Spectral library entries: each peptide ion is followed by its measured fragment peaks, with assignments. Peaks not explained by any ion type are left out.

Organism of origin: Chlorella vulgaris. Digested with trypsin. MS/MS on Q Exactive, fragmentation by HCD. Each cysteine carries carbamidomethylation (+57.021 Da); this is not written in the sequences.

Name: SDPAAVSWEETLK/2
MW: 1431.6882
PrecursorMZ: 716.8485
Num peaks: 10
102.055 398 immonium E
129.102 999 y1-H2O
130.086 294 y1-NH3
147.113 604 y1
442.191 320 b5
615.820 391 y11²⁺
892.436 974 y7
991.508 555 y8
1062.547 652 y9
1133.569 327 y10
How sure: 99%